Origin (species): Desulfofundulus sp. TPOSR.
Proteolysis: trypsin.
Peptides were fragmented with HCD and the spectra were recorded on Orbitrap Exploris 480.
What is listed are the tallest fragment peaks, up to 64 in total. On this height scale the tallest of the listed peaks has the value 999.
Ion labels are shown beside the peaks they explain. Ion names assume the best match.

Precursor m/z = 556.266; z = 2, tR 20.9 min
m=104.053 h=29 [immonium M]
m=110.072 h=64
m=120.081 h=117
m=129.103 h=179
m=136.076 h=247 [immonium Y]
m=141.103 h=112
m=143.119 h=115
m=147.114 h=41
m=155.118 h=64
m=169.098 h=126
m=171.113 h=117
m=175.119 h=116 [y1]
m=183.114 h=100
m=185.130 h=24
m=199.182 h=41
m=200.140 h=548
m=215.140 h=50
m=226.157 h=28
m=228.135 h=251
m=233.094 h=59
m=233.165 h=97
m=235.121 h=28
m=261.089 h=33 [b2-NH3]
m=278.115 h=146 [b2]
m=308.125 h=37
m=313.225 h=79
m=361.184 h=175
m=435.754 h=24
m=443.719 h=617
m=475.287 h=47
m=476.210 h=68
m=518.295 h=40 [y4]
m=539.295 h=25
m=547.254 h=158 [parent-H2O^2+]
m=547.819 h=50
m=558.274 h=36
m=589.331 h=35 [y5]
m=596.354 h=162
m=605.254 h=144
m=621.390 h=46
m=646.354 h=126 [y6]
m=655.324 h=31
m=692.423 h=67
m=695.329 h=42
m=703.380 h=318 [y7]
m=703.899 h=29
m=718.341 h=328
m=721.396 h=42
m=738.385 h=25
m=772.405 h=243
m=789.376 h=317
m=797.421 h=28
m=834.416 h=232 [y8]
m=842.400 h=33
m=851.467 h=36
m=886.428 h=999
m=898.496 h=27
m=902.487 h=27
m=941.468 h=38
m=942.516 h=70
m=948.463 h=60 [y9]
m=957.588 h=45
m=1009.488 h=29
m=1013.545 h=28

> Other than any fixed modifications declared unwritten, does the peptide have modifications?
No, none.

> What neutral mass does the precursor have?
First m/z − 1.00728, then × 2: 1110.517 Da.

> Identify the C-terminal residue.
Residue: arginine (R).

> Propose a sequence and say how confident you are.
YNMGGALTER
Probability correct: 99%

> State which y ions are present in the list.
y1, y4, y5, y6, y7, y8 and y9.

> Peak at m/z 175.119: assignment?
The annotation at m/z 175.119 is y1, which stands for the last residue (R), charge 1+.

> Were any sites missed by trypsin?
None.

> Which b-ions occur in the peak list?
b2.